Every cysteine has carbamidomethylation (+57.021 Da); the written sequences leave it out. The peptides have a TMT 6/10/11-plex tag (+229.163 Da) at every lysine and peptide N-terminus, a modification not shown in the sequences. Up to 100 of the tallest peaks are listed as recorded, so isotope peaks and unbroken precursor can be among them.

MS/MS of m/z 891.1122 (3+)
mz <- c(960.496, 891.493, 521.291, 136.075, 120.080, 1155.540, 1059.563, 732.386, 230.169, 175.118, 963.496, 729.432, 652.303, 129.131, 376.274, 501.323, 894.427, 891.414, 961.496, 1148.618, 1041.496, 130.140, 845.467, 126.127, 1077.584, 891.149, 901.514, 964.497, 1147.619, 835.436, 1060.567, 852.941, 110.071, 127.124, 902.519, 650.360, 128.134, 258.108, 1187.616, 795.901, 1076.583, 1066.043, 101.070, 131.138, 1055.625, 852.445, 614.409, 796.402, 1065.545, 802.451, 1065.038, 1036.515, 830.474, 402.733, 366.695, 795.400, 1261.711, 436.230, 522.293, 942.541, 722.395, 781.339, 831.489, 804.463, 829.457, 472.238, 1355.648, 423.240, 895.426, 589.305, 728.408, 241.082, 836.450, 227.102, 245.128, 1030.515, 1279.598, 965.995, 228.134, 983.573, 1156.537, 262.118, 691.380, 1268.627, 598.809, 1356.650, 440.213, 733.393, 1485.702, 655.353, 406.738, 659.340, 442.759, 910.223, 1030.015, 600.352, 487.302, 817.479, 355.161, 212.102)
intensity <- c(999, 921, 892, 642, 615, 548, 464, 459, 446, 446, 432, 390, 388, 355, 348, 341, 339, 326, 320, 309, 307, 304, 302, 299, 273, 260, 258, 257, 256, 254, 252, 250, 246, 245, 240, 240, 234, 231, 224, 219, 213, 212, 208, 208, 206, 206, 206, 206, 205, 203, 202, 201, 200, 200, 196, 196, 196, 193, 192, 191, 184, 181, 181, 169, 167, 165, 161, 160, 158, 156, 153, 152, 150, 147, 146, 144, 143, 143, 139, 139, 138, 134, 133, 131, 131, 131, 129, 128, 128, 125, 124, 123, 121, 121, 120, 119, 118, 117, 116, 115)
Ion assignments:
175.12  y1+
436.23  y3+
652.30  y5+
781.34  y6+
894.43  y7+
1041.50  y8+
1155.54  y9+
1268.63  y10+
1355.65  y11+
521.29  b2+
732.39  b4+
845.47  b5+
960.50  b6+
1059.56  b7+
1187.62  b8+
817.48  a5+
440.21  int(PNID)
101.07  imm. Q
120.08  imm. F
136.08  imm. Y
230.17  tag ion
126.13  reporter
127.12  reporter
128.13  reporter
129.13  reporter
130.14  reporter
131.14  reporter
522.29  b2+ isotope
733.39  b4+ isotope
895.43  y7+ isotope
961.50  b6+ isotope
1060.57  b7+ isotope
1156.54  y9+ isotope
1356.65  y11+ isotope
Plausible peptides:
1. YQPNIDVQESINFLESEFNR, 0.99
Mods: only the fixed ones | Precursor error: +0.7 ppm | Share of listed intensity explained: 45% | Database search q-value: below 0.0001 | From protein: CD109 molecule (CD109, A0ABI7YNB8) | Location: 1063-1082 | Measured neutral mass: 2670.315 Da

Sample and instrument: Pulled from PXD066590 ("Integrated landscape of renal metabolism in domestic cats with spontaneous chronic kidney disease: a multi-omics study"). This one is from Felis catus. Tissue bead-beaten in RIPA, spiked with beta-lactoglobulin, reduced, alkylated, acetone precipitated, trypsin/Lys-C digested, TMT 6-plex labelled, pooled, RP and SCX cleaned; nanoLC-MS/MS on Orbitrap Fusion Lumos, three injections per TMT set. Sample details: material: kidney cortex. Digestion protease: trypsin. The instrument used was Orbitrap Fusion Lumos.